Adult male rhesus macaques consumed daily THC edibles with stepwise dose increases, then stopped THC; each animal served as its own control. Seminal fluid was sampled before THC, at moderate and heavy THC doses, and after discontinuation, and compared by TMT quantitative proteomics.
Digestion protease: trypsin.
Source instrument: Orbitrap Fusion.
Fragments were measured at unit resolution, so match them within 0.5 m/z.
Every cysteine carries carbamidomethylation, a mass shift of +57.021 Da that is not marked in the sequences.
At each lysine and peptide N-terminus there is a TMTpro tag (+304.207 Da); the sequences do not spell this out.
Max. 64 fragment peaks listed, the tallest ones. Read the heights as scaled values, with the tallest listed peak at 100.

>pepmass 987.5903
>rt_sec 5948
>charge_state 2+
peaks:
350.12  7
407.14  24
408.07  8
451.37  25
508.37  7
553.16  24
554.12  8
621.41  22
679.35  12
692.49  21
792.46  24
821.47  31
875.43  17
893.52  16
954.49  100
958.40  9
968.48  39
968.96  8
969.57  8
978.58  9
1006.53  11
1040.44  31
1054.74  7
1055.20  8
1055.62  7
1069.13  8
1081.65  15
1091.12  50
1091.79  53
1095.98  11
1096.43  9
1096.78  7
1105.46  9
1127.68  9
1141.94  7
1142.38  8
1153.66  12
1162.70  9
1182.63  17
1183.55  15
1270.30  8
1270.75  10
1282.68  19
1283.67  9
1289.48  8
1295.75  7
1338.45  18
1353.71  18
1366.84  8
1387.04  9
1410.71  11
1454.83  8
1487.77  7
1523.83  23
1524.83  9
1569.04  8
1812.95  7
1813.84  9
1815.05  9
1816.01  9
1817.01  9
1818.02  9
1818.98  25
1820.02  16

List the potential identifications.
TTTALTIFEAGIK
Conf.: high

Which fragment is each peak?
y1 451.37
y3 621.41
y4 692.49
y5 821.47
y6 968.48
y7 1081.65
y8 1182.63
y9 1295.75
y10 1366.84
y12 1569.04
b4 679.35
b5 792.46
b6 893.52
b7 1006.53
b8 1153.66
b9 1282.68
b10 1353.71
b11 1410.71
b12 1523.83
b6-H2O 875.43
y8 iso1 1183.55
b9 iso1 1283.67
b12 iso1 1524.83

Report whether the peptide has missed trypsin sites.
No, none.

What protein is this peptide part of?
Peptidase M20 domain containing 1 (PM20D1, A0A5F7ZJ41), residues 336 to 348; number of other genes with the same peptide: 1.

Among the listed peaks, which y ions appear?
y1, y3, y4, y5, y6, y7, y8, y9, y10 and y12.

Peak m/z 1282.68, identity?
It is b9 at m/z 1282.68: the first 9 residues (TTTALTIFE), charge 1+.